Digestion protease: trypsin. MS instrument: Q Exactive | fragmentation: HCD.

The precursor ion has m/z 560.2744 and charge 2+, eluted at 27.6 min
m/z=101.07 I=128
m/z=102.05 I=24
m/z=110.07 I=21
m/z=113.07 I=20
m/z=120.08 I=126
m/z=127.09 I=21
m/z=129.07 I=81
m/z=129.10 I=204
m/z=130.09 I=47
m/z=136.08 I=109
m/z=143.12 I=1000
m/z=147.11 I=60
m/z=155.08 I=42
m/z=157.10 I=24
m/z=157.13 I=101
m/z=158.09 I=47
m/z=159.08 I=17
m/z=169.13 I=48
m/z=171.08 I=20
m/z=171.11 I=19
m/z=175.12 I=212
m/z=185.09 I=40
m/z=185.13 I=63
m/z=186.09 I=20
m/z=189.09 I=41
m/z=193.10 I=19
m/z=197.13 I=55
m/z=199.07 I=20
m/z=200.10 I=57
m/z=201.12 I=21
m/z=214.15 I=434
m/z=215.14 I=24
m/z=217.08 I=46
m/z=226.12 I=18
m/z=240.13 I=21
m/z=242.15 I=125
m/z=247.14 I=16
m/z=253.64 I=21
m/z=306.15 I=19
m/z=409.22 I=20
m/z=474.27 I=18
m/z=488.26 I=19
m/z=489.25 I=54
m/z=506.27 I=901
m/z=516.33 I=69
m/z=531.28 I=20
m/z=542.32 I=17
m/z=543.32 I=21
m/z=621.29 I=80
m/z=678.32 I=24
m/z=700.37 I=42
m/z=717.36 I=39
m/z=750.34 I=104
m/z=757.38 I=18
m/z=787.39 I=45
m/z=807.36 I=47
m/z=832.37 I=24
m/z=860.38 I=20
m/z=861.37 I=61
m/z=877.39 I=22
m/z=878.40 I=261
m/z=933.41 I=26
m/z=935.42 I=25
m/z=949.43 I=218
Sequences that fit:
1. [+57.0215]-LAQEDPSFR: 0.90
Calculated monoisotopic mass: 1118.5356 Da; Precursor error: -1.2 ppm; Order not fixed by the main ion series: S7-F8
Peak labels: 175.12 y_1 | 409.22 y_3 | 506.27 y_4 | 253.64 y_4^2 | 621.29 y_5 | 750.34 y_6 | 878.40 y_7 | 949.43 y_8 | 171.11 b_1 | 242.15 b_2 | 158.09 y_1-NH3 | 488.26 y_4-H2O | 489.25 y_4-NH3 | 860.38 y_7-H2O | 861.37 y_7-NH3 | 143.12 a_1 | 214.15 a_2 | 157.10 internal PS-CO | 185.09 internal PS | 200.10 internal AQ | 101.07 imm Q | 102.05 imm E | 120.08 imm F